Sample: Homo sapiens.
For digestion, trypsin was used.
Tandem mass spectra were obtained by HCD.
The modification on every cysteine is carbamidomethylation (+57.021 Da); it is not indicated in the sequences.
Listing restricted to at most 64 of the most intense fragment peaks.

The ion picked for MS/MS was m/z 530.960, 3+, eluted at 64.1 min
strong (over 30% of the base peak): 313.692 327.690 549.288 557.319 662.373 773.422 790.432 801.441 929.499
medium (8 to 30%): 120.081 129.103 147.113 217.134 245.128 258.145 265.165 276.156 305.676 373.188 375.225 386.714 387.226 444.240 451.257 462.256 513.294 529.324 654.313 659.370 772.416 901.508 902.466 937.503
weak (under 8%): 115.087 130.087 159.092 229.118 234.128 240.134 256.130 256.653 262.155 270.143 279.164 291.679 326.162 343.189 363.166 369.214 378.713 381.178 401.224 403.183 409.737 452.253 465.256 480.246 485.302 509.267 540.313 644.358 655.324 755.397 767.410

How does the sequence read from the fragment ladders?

A precursor at m/z 530.960 with charge 3+ means a neutral mass of 1589.858 Da.

Stepping through the y ions from the C-terminus, beginning from water plus a proton (19.018):
y1 147.113: +128.095 = K
y2 276.156: +129.043 = E
y3 375.225: +99.069 = V
y4 462.256: +87.031 = S
y5 549.288: +87.032 = S
y6 662.373: +113.085 = L/I
y7 790.432: +128.059 = Q
y8 937.503: +147.071 = F
Delta (MH+ - last y): 653.36 = a stretch of undetermined residues

b series, N-terminal end first, starting from the mass of a proton (1.007):
b2 343.189: +342.182 = a gap consistent with R + W
b3 444.240: +101.051 = T
b4 557.319: +113.079 = L/I
b6 801.441: +244.122 = a gap consistent with F + P, or L/I + M
b7 929.499: +128.058 = Q

Given the precursor mass, the b ion at 557.319 and the y ion at 937.503 break bonds that are 97.05 apart: P

Together the steps give [342.182 Da]TLPFQLSSVEK, with each open stretch written as its mass. Leu and Ile weigh the same, so both are written L.

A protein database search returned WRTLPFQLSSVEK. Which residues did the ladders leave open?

WR accounts for the 342.182 gap (calc. 342.180).
Total: 1589.857 Da calculated, 1589.858 Da from the precursor.

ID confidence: 99%
Ion assignments:
| m/z | ion |
|---|---|
| 147.113 | y1 |
| 276.156 | y2 |
| 375.225 | y3 |
| 462.256 | y4 |
| 549.288 | y5 |
| 662.373 | y6 |
| 790.432 | y7 |
| 937.503 | y8 |
| 343.189 | b2 |
| 444.240 | b3 |
| 557.319 | b4 |
| 279.164 | b4++ |
| 327.690 | b5++ |
| 801.441 | b6 |
| 401.224 | b6++ |
| 929.499 | b7 |
| 465.256 | b7++ |
| 129.103 | y1-H2O |
| 130.087 | y1-NH3 |
| 258.145 | y2-H2O |
| 644.358 | y6-H2O |
| 772.416 | y7-H2O |
| 386.714 | y7-H2O++ |
| 509.267 | y9-NH3++ |
| 326.162 | b2-NH3 |
| 529.324 | a4 |
| 901.508 | a7 |
| 217.134 | internal-PF-CO |
| 229.118 | internal-VE |
| 245.128 | internal-PF |
| 373.188 | internal-PFQ |
| 387.226 | internal-LSSV |
| 403.183 | internal-SSVE |
| 120.081 | immonium F |
| 159.092 | immonium W |